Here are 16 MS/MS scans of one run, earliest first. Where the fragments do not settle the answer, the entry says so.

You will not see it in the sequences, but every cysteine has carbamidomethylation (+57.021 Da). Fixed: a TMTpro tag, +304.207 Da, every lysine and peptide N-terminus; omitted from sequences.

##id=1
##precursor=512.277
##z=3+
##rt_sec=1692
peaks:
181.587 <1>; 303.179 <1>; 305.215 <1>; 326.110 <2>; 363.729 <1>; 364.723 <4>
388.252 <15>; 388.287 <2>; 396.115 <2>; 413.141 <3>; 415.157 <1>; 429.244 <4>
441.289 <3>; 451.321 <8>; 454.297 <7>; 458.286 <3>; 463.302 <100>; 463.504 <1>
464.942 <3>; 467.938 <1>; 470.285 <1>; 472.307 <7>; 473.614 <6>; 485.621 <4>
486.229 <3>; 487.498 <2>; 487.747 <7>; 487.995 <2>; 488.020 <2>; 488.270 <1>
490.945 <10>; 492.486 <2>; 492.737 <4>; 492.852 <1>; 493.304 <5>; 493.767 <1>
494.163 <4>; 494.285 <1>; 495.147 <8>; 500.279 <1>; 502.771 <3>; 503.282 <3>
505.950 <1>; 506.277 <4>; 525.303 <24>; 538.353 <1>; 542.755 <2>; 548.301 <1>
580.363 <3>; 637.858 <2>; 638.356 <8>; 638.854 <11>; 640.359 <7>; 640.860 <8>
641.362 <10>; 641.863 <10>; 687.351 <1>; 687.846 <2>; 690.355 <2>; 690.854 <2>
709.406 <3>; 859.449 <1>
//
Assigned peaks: 451.32 [y1] | 580.36 [y2] | 709.41 [y3] | 542.76 [b6²⁺] | 364.72 [b4-H3PO4²⁺] | 429.24 [b5-H3PO4²⁺] | 493.77 [b6-H3PO4²⁺] | 506.28 [prec-H2O³⁺] | 305.22 [whole tag]
Shortlist:
1. RT(+79.97)PSEEK (confidence 15%)
2. RTPS(+79.97)EEK (confidence 10%)
3. none of these (confidence 75%)
The fragments leave the site open.

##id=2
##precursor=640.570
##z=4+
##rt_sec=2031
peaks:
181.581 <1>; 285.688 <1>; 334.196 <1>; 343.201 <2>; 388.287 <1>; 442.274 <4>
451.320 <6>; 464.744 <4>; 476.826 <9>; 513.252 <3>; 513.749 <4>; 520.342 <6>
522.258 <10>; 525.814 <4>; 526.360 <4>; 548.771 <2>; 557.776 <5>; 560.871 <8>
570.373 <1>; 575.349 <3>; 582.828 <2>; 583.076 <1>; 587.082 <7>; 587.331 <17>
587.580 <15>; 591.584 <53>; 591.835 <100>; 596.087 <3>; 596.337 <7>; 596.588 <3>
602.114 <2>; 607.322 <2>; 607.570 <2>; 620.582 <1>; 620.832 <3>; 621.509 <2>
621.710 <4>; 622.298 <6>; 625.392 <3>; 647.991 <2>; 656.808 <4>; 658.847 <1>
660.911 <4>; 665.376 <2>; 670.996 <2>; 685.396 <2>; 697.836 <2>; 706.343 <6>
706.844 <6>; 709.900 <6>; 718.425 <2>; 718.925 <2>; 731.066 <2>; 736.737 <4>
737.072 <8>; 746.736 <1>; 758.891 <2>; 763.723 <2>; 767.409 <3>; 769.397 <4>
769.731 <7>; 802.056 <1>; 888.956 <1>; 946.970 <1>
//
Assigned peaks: none made
Shortlist: none found

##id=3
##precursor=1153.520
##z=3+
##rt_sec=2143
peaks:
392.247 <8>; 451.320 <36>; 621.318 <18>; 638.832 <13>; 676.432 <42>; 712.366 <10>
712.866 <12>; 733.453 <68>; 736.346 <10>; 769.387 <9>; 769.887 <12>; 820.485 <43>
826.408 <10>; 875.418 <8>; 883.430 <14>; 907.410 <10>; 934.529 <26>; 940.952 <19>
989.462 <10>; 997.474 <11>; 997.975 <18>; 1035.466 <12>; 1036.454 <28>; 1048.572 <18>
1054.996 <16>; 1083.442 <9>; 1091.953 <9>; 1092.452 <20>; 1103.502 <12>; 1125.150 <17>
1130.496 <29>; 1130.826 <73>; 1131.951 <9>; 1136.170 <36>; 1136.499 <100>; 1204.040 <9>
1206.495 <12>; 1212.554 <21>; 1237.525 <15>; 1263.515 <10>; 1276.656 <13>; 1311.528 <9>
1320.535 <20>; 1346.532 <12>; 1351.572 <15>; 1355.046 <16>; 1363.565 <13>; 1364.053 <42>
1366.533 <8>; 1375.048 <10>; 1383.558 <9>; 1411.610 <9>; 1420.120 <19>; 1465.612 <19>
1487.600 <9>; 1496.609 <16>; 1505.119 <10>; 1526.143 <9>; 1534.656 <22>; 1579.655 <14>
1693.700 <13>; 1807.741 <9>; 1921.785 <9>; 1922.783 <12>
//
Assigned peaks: 451.32 [y1] | 1355.05 [b17²⁺] | 1383.56 [b18²⁺] | 676.43 [y3-NH3] | 733.45 [y4-NH3] | 769.89 [b7-H2O²⁺] | 1346.53 [b17-NH3²⁺] | 1375.05 [b18-NH3²⁺]
Shortlist:
1. HDDEYKCSGDGHDCT(+79.97)ENGELK (confidence 25%)
2. none of these (confidence 75%)

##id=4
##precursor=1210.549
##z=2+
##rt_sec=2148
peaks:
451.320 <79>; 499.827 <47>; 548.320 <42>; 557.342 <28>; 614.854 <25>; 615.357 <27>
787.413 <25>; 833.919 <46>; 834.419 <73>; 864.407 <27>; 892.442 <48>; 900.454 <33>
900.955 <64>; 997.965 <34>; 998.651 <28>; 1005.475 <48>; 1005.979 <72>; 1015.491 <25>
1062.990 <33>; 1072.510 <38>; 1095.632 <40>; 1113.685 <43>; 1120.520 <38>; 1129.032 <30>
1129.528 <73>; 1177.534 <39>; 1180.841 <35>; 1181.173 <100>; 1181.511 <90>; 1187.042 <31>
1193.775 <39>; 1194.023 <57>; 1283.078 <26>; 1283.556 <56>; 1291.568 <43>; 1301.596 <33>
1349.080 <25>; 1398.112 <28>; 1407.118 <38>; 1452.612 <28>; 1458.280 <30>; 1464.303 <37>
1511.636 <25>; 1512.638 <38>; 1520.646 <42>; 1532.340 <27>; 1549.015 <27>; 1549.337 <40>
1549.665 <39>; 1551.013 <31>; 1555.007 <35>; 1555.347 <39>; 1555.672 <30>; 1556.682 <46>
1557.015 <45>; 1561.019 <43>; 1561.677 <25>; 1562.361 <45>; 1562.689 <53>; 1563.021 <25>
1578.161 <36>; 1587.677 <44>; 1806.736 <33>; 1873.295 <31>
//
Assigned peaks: none made
Shortlist: no peptide assigned

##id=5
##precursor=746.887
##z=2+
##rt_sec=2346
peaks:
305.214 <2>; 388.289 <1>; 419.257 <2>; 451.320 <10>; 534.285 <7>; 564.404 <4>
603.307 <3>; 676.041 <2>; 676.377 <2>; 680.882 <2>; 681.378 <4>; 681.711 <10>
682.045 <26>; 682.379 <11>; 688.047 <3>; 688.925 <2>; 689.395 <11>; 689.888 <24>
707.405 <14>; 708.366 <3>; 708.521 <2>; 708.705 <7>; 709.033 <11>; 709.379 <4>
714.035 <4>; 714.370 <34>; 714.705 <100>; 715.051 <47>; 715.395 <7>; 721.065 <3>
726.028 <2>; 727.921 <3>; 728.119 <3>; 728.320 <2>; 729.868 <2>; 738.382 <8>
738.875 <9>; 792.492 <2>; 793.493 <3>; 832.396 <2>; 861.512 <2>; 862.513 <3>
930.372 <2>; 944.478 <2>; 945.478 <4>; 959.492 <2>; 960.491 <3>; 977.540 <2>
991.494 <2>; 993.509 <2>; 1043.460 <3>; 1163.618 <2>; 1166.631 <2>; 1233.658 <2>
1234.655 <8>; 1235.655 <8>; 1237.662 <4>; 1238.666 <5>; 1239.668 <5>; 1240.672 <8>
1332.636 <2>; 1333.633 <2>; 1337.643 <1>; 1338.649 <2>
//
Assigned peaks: 451.32 [y1] | 564.40 [y2] | 792.49 [y4] | 959.49 [y5] | 419.26 [b1] | 534.29 [b2] | 861.51 [y5-H3PO4] | 603.31 [b3-H3PO4] | 944.48 [b6-H3PO4] | 305.21 [whole tag]
Shortlist:
1. NDS(+79.97)NNIK (confidence 85%)
2. none of these (confidence 15%)
Mods: phosphorylation on S3
Organism: Plasmodium falciparum

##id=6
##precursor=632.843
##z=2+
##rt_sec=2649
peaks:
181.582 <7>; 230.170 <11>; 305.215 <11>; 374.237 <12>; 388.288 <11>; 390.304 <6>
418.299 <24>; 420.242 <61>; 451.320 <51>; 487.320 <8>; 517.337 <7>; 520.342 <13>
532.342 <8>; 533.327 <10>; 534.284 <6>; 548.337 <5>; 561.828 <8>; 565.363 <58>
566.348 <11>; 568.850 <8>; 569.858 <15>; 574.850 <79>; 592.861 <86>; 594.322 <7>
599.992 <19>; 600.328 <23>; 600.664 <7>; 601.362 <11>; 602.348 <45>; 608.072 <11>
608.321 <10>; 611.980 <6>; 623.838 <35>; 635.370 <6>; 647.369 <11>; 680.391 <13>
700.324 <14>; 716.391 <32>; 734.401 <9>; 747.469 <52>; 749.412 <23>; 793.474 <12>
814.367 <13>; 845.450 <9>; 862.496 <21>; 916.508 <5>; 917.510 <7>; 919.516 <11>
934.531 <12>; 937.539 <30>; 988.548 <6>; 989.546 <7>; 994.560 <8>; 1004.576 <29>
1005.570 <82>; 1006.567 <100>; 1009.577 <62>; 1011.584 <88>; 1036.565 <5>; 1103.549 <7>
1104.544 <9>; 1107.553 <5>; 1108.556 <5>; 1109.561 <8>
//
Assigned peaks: none made
Shortlist: not identified

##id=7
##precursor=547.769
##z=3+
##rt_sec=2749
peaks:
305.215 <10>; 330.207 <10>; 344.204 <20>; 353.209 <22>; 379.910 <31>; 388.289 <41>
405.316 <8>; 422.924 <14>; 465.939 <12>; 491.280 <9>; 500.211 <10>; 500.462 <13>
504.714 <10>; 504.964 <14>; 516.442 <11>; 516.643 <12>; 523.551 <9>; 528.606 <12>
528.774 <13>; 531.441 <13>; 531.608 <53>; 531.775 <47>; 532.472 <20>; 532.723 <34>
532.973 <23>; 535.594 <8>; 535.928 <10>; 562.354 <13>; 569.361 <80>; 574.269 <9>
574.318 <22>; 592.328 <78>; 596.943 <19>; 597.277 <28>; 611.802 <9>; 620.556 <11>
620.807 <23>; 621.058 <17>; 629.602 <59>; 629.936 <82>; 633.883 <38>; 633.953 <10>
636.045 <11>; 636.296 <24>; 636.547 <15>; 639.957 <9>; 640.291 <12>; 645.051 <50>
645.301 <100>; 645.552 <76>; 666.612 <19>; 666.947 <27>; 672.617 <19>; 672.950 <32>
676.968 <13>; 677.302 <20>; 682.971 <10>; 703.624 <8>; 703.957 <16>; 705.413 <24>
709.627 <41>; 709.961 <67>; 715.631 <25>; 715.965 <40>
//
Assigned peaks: none made
Shortlist: none found

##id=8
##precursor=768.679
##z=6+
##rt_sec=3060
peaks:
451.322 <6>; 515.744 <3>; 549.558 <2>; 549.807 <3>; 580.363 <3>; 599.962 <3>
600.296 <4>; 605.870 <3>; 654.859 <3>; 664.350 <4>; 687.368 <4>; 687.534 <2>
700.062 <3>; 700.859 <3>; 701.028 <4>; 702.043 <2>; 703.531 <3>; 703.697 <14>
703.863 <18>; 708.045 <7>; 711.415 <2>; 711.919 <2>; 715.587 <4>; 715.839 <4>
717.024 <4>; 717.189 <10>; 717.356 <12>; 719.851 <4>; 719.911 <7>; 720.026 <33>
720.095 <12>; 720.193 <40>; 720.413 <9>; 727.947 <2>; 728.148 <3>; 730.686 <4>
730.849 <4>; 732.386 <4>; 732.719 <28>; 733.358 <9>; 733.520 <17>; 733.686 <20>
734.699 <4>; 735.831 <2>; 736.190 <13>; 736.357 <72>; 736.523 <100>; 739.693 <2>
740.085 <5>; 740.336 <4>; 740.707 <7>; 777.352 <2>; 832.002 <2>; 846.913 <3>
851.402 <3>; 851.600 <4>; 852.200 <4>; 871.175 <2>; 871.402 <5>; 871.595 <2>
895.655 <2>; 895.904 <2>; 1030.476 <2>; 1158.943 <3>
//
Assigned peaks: none made
Shortlist: unassigned

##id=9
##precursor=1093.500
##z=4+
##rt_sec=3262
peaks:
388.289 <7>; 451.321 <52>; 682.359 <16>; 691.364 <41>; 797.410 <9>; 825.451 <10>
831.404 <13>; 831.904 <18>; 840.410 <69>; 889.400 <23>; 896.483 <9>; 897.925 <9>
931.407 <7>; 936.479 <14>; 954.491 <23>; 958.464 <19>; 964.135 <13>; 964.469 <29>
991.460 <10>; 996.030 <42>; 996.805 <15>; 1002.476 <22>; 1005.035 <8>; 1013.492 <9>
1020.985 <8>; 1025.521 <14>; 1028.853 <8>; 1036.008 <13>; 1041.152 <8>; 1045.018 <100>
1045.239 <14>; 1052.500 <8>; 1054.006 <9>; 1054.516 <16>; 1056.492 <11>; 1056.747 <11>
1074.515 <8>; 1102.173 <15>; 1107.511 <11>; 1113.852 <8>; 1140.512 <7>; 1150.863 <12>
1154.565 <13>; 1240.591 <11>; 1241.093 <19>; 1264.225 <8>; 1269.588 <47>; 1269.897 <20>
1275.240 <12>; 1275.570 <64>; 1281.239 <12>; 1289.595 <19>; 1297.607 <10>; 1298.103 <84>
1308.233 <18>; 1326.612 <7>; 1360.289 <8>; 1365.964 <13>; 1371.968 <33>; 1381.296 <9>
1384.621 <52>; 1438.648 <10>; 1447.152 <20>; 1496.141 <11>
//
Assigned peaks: none made
Shortlist: no confident match

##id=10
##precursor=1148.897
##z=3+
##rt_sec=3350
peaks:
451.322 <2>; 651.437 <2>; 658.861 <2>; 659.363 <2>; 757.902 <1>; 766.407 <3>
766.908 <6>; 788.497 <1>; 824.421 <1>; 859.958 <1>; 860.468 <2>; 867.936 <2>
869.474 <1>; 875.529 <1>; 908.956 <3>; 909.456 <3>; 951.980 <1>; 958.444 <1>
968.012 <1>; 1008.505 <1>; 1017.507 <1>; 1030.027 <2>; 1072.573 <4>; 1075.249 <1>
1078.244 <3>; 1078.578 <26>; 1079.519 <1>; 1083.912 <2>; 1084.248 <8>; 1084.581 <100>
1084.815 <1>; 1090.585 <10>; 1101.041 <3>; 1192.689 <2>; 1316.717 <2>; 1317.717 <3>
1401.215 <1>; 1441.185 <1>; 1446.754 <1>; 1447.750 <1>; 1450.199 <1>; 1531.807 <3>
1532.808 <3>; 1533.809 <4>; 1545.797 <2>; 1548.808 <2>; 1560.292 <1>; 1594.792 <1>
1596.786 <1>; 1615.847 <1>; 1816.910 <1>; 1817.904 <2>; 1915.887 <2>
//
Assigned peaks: 451.32 [y1] | 1101.04 [b15²⁺] | 1594.79 [y12-H2O] | 1192.69 [b5-H2O]
Shortlist:
1. EKQESTDSGDM(+15.99)PASLDDTPSDYK (confidence 60%)
2. none of these (confidence 40%)

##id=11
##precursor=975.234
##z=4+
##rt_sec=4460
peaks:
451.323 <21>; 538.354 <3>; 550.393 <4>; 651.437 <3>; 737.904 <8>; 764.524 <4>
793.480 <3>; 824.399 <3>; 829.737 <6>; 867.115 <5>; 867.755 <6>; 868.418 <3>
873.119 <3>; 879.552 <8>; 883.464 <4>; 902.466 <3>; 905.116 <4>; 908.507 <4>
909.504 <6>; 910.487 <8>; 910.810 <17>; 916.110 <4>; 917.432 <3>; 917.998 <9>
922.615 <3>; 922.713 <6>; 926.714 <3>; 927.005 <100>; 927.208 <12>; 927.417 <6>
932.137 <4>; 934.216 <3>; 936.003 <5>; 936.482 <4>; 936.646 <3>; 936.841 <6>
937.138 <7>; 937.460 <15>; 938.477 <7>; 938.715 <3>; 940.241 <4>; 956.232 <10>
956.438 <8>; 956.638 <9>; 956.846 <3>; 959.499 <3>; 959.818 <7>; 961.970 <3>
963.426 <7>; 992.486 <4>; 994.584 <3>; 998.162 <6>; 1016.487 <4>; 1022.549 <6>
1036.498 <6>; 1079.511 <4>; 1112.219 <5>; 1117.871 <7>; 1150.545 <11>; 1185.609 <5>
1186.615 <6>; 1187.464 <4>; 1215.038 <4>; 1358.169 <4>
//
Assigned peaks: 451.32 [y1] | 550.39 [y2] | 793.48 [y4] | 908.51 [y5] | 1022.55 [y6] | 1185.61 [y7] | 905.12 [b18³⁺] | 1186.62 [y7 M+1]
Shortlist:
1. KSDNINEESHNTS(+79.97)NNINIYNDENVK (confidence 30%)
2. KSDNINEES(+79.97)HNTSNNINIYNDENVK (confidence 30%)
3. KSDNINEESHNT(+79.97)SNNINIYNDENVK (confidence 15%)
4. KS(+79.97)DNINEESHNTSNNINIYNDENVK (confidence 5%)
The fragments leave the site open.
Organism: Plasmodium falciparum

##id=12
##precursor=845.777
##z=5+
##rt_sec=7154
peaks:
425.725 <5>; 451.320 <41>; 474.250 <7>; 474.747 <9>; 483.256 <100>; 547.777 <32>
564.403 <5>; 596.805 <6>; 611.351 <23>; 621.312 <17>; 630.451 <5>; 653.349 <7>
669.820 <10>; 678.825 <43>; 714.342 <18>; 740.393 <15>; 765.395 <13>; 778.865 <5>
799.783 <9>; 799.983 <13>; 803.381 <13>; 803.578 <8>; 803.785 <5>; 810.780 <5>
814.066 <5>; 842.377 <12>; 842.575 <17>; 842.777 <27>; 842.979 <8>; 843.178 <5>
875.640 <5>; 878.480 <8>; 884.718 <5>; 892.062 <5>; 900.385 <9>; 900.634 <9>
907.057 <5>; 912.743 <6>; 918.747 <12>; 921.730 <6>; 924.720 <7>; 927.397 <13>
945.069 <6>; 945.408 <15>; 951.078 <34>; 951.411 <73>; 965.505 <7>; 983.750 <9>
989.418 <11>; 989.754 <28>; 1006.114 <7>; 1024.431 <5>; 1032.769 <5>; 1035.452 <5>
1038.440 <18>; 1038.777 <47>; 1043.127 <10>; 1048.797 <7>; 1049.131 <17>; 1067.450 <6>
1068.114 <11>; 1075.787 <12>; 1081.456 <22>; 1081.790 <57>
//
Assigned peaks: none made
Shortlist: unknown

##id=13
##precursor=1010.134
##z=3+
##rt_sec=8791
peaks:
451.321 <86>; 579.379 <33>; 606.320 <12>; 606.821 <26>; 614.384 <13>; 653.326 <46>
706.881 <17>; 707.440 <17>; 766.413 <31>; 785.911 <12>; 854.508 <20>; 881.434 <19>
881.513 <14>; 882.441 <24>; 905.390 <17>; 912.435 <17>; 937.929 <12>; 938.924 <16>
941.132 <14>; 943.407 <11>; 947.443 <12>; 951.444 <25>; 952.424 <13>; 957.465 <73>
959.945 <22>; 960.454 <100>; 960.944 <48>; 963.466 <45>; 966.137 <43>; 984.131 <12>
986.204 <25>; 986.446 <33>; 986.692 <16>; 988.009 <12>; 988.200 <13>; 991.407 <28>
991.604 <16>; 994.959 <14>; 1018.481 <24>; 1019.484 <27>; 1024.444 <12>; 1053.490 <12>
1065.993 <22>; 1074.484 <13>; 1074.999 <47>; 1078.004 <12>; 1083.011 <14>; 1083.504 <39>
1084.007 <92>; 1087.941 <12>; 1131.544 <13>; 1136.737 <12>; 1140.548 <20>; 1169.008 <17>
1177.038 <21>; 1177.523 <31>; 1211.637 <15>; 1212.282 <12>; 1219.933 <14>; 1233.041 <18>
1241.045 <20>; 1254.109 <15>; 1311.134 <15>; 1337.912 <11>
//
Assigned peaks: none made
Shortlist: none found

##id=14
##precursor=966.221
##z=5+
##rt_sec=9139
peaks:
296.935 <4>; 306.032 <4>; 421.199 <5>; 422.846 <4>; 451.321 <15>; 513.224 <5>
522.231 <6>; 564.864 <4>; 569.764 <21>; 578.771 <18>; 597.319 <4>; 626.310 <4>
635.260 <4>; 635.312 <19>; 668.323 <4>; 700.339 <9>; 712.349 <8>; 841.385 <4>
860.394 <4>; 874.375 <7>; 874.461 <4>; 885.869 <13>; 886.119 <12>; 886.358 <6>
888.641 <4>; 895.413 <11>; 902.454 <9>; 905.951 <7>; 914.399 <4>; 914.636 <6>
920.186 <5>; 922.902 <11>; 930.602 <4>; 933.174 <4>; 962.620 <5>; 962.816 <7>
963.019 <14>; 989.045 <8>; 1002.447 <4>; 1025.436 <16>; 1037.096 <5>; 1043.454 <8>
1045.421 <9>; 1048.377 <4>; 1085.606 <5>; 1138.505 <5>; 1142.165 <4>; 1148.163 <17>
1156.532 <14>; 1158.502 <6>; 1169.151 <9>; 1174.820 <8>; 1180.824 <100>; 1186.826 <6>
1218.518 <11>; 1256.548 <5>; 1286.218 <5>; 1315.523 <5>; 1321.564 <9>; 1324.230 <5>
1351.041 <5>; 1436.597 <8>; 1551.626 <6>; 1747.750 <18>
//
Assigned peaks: none made
Shortlist: no peptide assigned

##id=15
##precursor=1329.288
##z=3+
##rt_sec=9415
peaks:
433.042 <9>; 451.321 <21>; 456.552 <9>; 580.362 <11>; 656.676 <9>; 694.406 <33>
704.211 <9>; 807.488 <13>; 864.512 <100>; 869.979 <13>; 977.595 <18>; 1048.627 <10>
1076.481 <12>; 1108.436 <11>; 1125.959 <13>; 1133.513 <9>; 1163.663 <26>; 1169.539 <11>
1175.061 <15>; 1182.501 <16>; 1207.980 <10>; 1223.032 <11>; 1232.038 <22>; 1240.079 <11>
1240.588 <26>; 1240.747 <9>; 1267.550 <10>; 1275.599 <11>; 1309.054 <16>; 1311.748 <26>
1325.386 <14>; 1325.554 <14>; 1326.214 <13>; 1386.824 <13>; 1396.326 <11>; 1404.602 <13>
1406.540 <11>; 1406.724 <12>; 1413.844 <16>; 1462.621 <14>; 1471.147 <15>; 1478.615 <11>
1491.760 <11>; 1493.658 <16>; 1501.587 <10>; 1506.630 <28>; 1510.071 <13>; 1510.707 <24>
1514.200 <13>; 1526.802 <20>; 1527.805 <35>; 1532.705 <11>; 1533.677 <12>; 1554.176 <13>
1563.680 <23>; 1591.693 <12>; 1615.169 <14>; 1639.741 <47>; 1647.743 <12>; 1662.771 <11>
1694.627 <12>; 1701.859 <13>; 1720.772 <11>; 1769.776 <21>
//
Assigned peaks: none made
Shortlist: no reliable match

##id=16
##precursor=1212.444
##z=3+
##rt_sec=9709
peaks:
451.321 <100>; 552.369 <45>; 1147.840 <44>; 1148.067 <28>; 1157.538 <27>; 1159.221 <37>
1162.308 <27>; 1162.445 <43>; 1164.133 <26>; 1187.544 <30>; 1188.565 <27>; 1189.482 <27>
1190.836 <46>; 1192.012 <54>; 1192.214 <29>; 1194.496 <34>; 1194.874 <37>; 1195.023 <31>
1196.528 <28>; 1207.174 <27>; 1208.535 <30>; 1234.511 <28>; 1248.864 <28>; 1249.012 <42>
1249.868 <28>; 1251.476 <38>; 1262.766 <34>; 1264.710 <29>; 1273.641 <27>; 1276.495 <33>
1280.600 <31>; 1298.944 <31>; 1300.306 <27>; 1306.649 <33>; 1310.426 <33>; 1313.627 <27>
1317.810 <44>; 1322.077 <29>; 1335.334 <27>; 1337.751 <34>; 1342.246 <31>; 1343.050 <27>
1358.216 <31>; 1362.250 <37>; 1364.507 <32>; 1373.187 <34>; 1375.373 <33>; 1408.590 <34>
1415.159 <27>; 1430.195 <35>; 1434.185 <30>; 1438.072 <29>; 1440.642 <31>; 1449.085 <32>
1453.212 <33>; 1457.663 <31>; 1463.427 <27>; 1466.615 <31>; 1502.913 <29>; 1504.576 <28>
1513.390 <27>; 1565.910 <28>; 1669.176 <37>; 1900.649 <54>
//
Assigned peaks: none made
Shortlist: not identified

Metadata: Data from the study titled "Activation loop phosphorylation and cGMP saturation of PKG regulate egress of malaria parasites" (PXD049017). Sample organism: Plasmodium falciparum 3D7. The study examines how stimulation loop phosphorylation (T695) and cGMP binding regulate the Plasmodium falciparum cGMP-dependent protein kinase PKG during egress. Schizonts from a PKG-GFP control line and rapamycin-treated T695A and T695E mutant lines were synchronised with compound 2, released for 15 minutes, and profiled by TMTpro 18-plex phosphoproteomics. All conditions are mixed in each run. The sample: strain: 3D7; material: schizonts; treatment: compound 2 for 2 h then washout for 15 min; extract: phosphopeptides (SMOAC TiO2 and Fe-NTA), high pH reversed-phase fraction; tmt mix: PKG-GFP control, pkg T695A and pkg T695E lines (rapamycin treated), 3 biological x 2 technical replicates; fraction: 4. The digesting enzyme was trypsin. Instrument: Orbitrap Eclipse, CID.